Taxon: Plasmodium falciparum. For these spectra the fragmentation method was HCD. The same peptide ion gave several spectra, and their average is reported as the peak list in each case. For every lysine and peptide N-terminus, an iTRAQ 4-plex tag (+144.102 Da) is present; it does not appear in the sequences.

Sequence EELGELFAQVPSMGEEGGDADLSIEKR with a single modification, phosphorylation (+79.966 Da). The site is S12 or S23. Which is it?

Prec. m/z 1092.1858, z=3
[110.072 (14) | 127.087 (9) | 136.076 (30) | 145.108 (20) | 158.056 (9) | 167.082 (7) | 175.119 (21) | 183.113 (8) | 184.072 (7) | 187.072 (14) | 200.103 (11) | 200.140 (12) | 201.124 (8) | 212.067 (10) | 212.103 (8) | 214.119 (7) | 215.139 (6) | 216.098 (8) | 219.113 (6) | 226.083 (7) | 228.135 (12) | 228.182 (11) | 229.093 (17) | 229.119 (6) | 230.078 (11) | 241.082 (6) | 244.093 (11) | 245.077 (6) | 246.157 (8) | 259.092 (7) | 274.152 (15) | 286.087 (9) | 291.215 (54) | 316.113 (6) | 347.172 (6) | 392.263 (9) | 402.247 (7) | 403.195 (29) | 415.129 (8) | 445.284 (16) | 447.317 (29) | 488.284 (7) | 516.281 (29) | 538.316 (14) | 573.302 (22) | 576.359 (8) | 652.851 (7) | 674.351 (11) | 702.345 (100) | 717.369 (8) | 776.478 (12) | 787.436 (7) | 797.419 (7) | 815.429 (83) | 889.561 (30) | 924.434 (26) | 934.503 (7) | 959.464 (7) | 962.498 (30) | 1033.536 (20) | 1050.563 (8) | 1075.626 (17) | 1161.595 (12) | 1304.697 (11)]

A fit to y6^2 at 445.284, y6 at 889.561 and y8 at 1075.626 is obtained with S12 and not with S23. S12 is the modified position, so the peptide reads EELGELFAQVPS(+79.97)MGEEGGDADLSIEKR.

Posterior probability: 0.99
What each peak is: 145.108 (cleaved tag), 175.119 (y1), 183.113 (LS-18 internal), 187.072 (GE internal), 200.103 (AQ internal), 200.140 (QV-28 internal), 201.124 (LS internal), 219.113 (FA internal), 226.083 (EGG-18 internal), 228.135 (QV internal), 229.119 (DL internal), 230.078 (GGD internal), 241.082 (EE-18 internal), 244.093 (EGG internal), 246.157 (a1), 259.092 (EE internal), 274.152 (b1), 316.113 (GEE internal), 347.172 (FAQ internal), 402.247 (EK internal), 403.195 (b2), 445.284 (y6^2), 447.317 (y2), 488.284 (a3), 516.281 (b3), 538.316 (y8^2), 573.302 (b4), 576.359 (y3), 652.851 (y11^2), 674.351 (a5), 702.345 (b5), 717.369 (y12^2), 776.478 (y5), 787.436 (a6), 797.419 (b6-18), 815.429 (b6), 889.561 (y6), 934.503 (a7), 962.498 (b7), 1033.536 (b8), 1075.626 (y8), 1161.595 (b9), 1304.697 (y11)